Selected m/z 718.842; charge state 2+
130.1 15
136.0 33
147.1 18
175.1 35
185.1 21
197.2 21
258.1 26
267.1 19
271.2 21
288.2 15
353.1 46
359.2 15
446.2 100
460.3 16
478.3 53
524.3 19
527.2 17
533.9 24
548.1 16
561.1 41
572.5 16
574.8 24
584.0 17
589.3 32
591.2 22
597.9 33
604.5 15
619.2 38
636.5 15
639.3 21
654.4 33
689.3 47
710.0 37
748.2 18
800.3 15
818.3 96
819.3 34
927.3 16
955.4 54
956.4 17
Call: [Ammonia-loss]-QIQEHEQDSALR
Match probability: 99%
Modified residues: ammonia loss on the N-terminus; Elemental formula: C59H93N19O23; Theoretical neutral mass: 1435.6692 Da; Intensity explained: 64%; Source protein: Serine/threonine-protein kinase TAO2 (Taok2, Q9JLS3); Residues: 480-491; Organism: Rattus norvegicus; Residues whose order the peaks leave open: Q1-Q3
Ion assignments: y1 at 175.1 | a2 at 197.2 | y2-NH3 at 271.2 | y2 at 288.2 | b3 at 353.1 | y3 at 359.2 | y4 at 446.2 | y8²⁺ at 478.3 | y9-H2O²⁺ at 533.9 | y5 at 561.1 | a5 at 591.2 | b5 at 619.2 | y6 at 689.3 | prec-H2O²⁺ at 710.0 | b6 at 748.2 | y7-H2O at 800.3 | y7 at 818.3 | y7 M+1 at 819.3 | y8 at 955.4 | y8 M+1 at 956.4

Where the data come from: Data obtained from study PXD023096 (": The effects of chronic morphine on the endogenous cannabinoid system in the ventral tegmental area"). Sample from Rattus norvegicus. Recorded for this sample: strain: Sprague Dawley; material: ventral tegmental area tissue; extract: RIPA lysate, SDS-PAGE in-gel trypsin digest. Which instrument? Orbitrap Fusion Lumos. Fragments were measured at unit resolution, so match them within 0.5 m/z.